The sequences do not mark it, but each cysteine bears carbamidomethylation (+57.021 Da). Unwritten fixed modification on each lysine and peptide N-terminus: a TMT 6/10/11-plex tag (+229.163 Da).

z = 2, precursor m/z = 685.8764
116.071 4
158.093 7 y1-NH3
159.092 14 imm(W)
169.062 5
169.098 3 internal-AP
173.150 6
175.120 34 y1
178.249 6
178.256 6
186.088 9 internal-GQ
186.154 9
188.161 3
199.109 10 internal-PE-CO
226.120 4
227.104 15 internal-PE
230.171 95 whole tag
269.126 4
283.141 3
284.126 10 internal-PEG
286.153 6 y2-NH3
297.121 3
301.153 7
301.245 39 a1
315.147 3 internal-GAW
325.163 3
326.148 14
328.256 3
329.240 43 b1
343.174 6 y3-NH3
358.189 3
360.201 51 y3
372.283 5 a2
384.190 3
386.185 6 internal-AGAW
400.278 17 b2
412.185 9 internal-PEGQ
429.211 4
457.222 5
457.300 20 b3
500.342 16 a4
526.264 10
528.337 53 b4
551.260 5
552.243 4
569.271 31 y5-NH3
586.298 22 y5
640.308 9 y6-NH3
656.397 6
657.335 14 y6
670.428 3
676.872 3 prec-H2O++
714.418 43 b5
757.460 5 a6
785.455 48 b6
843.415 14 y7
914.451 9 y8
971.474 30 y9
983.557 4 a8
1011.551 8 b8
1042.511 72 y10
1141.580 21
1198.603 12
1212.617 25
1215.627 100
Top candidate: VAGAWAPEGQR
Probability: 99%
Alternatives: n/a
Modified residues: only the fixed ones; Chemical formula: C58[13C]4H96N17[15N]O17; Precursor mass error: +5.6 ppm; Explained intensity: 73%; Source protein: CoA-binding domain protein (Dhaf_3087, B8G049); Protein positions: 242-252; Taxon: Desulfitobacterium hafniense; Precursor neutral mass: 1369.738 Da; Peptide ends: one end was not made by the enzyme; Order not fixed by the main ion series: P7-E8, G9-Q10

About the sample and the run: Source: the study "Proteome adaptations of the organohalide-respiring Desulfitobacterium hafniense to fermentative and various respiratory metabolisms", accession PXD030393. Species: Desulfitobacterium hafniense DCB-2. Conditions of this sample: strain: DCB-2; material: cells; extract: OFF-Gel peptide fraction; fraction: 08. Digestion enzyme: trypsin. Fragmentation was carried out by HCD, with Orbitrap Fusion Lumos as the instrument.